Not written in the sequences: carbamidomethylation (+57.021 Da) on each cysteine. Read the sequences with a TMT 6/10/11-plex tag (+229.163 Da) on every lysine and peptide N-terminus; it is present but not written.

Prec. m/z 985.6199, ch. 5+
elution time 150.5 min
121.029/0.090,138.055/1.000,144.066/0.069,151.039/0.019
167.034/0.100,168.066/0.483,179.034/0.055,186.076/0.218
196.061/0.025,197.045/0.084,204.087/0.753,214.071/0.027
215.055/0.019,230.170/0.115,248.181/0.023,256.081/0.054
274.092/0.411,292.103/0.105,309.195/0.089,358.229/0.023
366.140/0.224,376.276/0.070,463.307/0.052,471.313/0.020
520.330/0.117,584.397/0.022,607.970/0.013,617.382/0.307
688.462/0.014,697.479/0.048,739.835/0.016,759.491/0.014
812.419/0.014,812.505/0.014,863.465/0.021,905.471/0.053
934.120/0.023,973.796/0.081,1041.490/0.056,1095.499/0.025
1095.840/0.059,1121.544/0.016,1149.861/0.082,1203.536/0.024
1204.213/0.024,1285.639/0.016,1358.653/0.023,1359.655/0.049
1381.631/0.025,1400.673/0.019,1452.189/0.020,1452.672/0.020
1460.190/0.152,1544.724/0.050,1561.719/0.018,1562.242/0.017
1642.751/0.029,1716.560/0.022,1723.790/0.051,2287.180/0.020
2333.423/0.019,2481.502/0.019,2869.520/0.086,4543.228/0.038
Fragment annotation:
376.276 y1 +K
463.307 y2 +S
520.330 y3 +G
617.382 y4 +P
309.195 y4++
905.471 y7 +GCA
1121.544 y9 +SE
1544.724 y12 +EFF
138.055 HexNAc fragment oxonium
144.066 HexNAc fragment oxonium
168.066 HexNAc-2H2O oxonium
186.076 HexNAc-H2O oxonium
204.087 HexNAc oxonium
274.092 NeuAc-H2O oxonium
292.103 NeuAc oxonium
366.140 HexHexNAc oxonium
973.796 Y1+++
1041.490 Y2+++
1095.499 Y3+++
1203.536 Y5+++
1358.653 Y0++
1460.190 Y1++
1723.790 Y4++
230.170 tag ion
1095.840 Y3+++ isotope
Matches: {"INHCRFDEFFSEGCAPGSK carrying about 2206 Da of N-glycan of unsettled composition, taking the precursor as the M+2 isotope peak": 0.90}
Observed mass: 4923.063 Da

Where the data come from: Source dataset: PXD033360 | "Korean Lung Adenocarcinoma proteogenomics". Organism(s): Homo sapiens. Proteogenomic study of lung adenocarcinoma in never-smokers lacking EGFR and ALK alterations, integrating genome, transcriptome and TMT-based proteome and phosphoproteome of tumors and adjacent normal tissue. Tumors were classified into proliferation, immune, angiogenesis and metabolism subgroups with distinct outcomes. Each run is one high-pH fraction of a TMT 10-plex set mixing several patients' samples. The sample: material: lung tissue; clinical group: never-smoker lung adenocarcinoma without EGFR or ALK alteration; extract: tryptic peptides, high-pH reversed-phase fraction, global proteome; fraction: 10. The protease here was trypsin. Measured on Q Exactive (HCD).